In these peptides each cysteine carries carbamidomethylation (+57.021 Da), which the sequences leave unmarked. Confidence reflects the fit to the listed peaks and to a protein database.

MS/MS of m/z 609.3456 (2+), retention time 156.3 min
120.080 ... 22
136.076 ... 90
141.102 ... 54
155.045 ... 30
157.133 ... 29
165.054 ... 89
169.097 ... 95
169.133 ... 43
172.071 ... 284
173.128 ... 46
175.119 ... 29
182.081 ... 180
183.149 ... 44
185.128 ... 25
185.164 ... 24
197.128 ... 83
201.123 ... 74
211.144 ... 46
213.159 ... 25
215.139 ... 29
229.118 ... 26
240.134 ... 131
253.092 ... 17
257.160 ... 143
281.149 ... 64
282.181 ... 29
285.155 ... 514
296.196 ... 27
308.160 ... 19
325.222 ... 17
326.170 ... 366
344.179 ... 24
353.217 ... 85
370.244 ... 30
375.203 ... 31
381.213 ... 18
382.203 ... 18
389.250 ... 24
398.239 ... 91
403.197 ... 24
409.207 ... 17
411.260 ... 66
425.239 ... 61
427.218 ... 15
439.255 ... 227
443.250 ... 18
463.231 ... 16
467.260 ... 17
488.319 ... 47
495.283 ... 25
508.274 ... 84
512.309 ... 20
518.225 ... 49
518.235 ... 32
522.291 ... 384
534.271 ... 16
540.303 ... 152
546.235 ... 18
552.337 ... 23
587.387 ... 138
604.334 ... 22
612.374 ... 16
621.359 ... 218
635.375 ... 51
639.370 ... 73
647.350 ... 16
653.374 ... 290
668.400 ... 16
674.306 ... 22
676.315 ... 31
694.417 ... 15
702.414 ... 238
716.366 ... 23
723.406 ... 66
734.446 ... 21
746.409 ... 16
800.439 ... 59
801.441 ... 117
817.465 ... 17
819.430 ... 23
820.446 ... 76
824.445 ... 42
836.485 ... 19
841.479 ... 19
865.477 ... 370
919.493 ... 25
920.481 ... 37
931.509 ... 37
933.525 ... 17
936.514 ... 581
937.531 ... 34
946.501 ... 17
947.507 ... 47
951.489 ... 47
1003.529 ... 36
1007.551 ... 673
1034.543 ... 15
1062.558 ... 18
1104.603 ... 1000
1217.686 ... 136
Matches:
* IPAAYDVVLTR (prob. 99%)
Chemical formula: C56H92N14O16
Calculated monoisotopic mass: 1216.6816 Da
Precursor mass error: -4.0 ppm
Share of listed intensity explained: 42%
Backbone bonds with an ion: 9 of 10
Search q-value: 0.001
Precursor neutral mass: 1216.677 Da
Interpreted peaks: y10 (1104.603), y9 (1007.551), y8 (936.514), y7 (865.477), y6 (702.414), y5 (587.387), prec (1217.686), internal PAA (240.134), immonium Y (136.076), b4 (353.217), internal PAAYD (518.225), y4 (488.319), b2 (211.144), a2 (183.149), y1 (175.119), b3 (282.181), y8-NH3 (919.493), y3 (389.250), internal PAAY (403.197), a4 (325.222)

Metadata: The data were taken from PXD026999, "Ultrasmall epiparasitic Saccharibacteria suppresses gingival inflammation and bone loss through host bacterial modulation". Organism of origin: Schaalia odontolytica. The sample: material: cell wall; medium: brain heart infusion (BHI) broth; time: 24 h growth; extract: mutanolysin-released cell wall proteins. The protease here was trypsin. Instrument = Orbitrap Fusion.